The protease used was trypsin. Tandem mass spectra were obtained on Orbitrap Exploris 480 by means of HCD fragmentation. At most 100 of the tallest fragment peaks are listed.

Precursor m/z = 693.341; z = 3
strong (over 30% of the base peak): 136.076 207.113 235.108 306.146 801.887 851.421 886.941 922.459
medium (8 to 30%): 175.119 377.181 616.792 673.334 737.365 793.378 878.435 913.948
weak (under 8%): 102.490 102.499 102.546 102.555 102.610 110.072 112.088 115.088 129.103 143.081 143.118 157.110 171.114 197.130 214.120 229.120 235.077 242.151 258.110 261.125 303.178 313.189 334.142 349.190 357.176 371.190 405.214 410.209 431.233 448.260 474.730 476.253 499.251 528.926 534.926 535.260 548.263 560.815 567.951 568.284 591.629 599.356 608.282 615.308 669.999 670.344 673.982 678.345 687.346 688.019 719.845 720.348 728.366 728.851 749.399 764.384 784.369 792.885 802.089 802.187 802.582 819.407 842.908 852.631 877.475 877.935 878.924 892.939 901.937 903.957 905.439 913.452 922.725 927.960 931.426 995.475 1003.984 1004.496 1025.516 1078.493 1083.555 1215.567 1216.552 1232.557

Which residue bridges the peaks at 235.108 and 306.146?
The peaks are 71.038 apart, matching alanine (A) with residue mass 71.037.

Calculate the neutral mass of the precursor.
2077.001 Da. Working: subtract the proton mass 1.00728 from the m/z, then multiply by 3.

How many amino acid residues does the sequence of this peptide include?
17 amino acid residues.

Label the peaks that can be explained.
175.12  y1
819.41  y6
410.21  y6 2+
474.73  y7 2+
548.26  y8 2+
616.79  y9 2+
673.33  y10 2+
737.37  y11 2+
801.89  y12 2+
851.42  y13 2+
886.94  y14 2+
591.63  y14 3+
922.46  y15 2+
615.31  y15 3+
1003.98  y16 2+
235.11  b2
306.15  b3
377.18  b4
476.25  b5
157.11  y1-H2O
931.43  y7-NH3
1078.49  y8-NH3
608.28  y9-NH3 2+
728.37  y11-H2O 2+
728.85  y11-NH3 2+
792.89  y12-H2O 2+
793.38  y12-NH3 2+
842.91  y13-NH3 2+
877.94  y14-H2O 2+
913.45  y15-H2O 2+
913.95  y15-NH3 2+
995.48  y16-NH3 2+
207.11  a2
349.19  a4
448.26  a5
115.09  internal AA-CO
143.08  internal AA
143.12  internal AV-CO
171.11  internal AV
229.12  internal VE
242.15  internal QI
258.11  internal EQ
334.14  internal FEG
357.18  internal VEQ
405.21  internal YAAV
110.07  Imm-H
112.09  Imm-R-NH3
136.08  Imm-Y

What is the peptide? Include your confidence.
AYAAVEQIHFEGMHYRR (99%)